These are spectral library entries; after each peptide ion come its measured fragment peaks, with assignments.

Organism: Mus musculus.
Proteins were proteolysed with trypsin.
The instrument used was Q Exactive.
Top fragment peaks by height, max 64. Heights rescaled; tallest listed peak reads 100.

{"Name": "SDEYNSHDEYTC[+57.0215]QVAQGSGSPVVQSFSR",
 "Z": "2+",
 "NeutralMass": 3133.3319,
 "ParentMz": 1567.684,
 "peak_mz": [225.097, 253.092, 262.150, 332.108, 340.126, 349.489, 409.217, 496.250, 624.310, 696.252, 723.376, 746.273, 787.296, 805.308, 815.292, 833.305, 902.468, 919.499, 921.495, 948.333, 1006.531, 1007.520, 1049.385, 1060.339, 1063.555, 1077.372, 1150.586, 1207.608, 1212.425, 1240.426, 1318.637, 1323.482, 1335.663, 1341.496, 1406.705, 1501.486, 1502.529, 1505.745, 1559.683, 1560.149, 1629.572, 1633.825, 1680.279, 1711.657, 1728.632, 1729.664, 1730.642, 1793.894, 1794.833, 1799.682, 1894.874, 1895.903, 1927.725, 2057.979, 2058.954, 2059.989, 2186.982, 2188.022, 2198.830, 2302.038, 2311.987, 2639.212, 2640.107, 2779.355],
 "abundance": [6, 12, 13, 11, 6, 5, 13, 43, 53, 7, 40, 7, 9, 18, 11, 22, 9, 83, 8, 55, 25, 12, 10, 11, 33, 43, 27, 97, 13, 36, 13, 16, 46, 10, 100, 7, 10, 23, 9, 12, 21, 23, 7, 7, 35, 27, 15, 25, 27, 17, 30, 35, 24, 19, 26, 12, 22, 20, 9, 21, 7, 9, 10, 8],
 "ion": ["int. SH", "int. HD", "y2", "b3", "int. SHD", "", "y3", "y4", "y5", "b6", "y6", "", "", "a7", "b7-H2O", "b7", "y8-NH3", "y8", "", "b8", "y9", "", "a9", "b9-NH3", "y10", "b9", "y11", "y12", "", "b10", "y13-NH3", "b11-H2O", "y13", "b11", "y14", "", "", "", "", "", "b13", "y16", "", "", "b14", "", "", "", "", "b15", "", "", "b16", "y19", "", "", "", "", "b20-NH3", "y21", "", "", "", ""]}
Confidence: 99%

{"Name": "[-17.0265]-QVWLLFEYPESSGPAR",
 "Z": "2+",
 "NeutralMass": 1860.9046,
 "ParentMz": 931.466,
 "peak_mz": [130.067, 132.080, 136.075, 159.090, 169.094, 175.118, 187.086, 188.086, 199.150, 227.137, 233.159, 249.124, 255.147, 261.155, 268.160, 272.173, 277.116, 283.151, 300.168, 314.130, 326.179, 343.197, 353.205, 365.195, 369.189, 383.189, 390.201, 393.210, 397.183, 400.224, 401.215, 413.251, 440.176, 465.245, 470.229, 482.273, 487.258, 503.284, 510.267, 557.264, 574.290, 623.350, 654.831, 655.332, 703.330, 740.352, 770.418, 782.371, 783.357, 800.382, 945.432, 946.425, 963.444, 1009.498, 1074.475, 1092.486, 1195.571, 1203.521, 1221.543, 1239.553, 1281.547, 1352.636, 1394.633, 1465.722],
 "abundance": [4, 1, 3, 31, 4, 4, 15, 1, 3, 5, 5, 2, 1, 5, 3, 5, 6, 2, 4, 2, 2, 3, 1, 1, 9, 3, 4, 2, 100, 7, 1, 2, 2, 1, 1, 26, 5, 1, 86, 1, 15, 31, 1, 1, 3, 2, 6, 3, 5, 85, 3, 3, 58, 2, 6, 43, 1, 2, 2, 69, 2, 19, 2, 1],
 "ion": ["", "", "Imm-Y", "Imm-W", "int. PA", "y1", "", "", "", "", "", "", "", "", "", "int. WL-CO", "int. FE", "", "int. WL", "int. PES", "y3-NH3", "", "", "", "a3", "", "int. LFE", "", "b3", "y4", "", "int. WLL", "int. FEY", "", "y5-NH3", "a4", "y5", "int. LLFE", "b4", "y6-NH3", "y6", "b5", "", "", "y7", "", "b6", "y8-H2O", "y8-NH3", "y8", "y9-H2O", "y9-NH3", "y9", "", "y10-H2O", "y10", "", "", "y11-H2O", "y11", "", "y12", "", "y13"]}
Confidence: 99%

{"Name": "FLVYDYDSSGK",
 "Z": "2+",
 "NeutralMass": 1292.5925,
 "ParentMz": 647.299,
 "peak_mz": [101.073, 102.062, 110.071, 112.089, 115.063, 120.080, 129.098, 130.075, 136.075, 141.092, 143.105, 147.112, 157.107, 159.095, 169.107, 171.142, 172.152, 173.115, 175.114, 178.052, 181.091, 183.146, 185.119, 187.129, 189.086, 199.140, 201.112, 209.103, 211.141, 215.136, 233.164, 234.164, 235.136, 244.126, 249.122, 261.159, 270.139, 282.180, 284.158, 288.183, 378.199, 435.713, 471.231, 472.271, 490.274, 493.230, 553.251, 576.299, 605.313, 633.342, 656.285, 703.349, 716.322, 718.334, 727.382, 733.359, 771.309, 817.387, 870.418, 934.373, 941.455, 1033.442, 1054.539, 1151.590],
 "abundance": [8, 5, 12, 4, 4, 43, 17, 14, 23, 4, 10, 7, 9, 11, 6, 100, 11, 10, 20, 8, 4, 24, 10, 12, 9, 31, 5, 4, 13, 5, 35, 5, 4, 5, 4, 23, 6, 9, 12, 4, 7, 4, 6, 7, 11, 4, 4, 23, 6, 4, 6, 6, 4, 6, 4, 10, 6, 7, 14, 10, 15, 7, 4, 13],
 "ion": ["", "", "", "", "", "Imm-F", "", "", "Imm-Y", "", "", "y1", "", "", "", "", "", "", "", "", "", "", "", "", "", "", "", "", "", "", "a2", "", "", "", "", "b2", "", "", "", "", "y4", "", "", "", "", "", "", "", "", "", "y6", "", "", "", "", "", "y7", "", "", "y8", "", "y9", "", ""]}
Confidence: 99%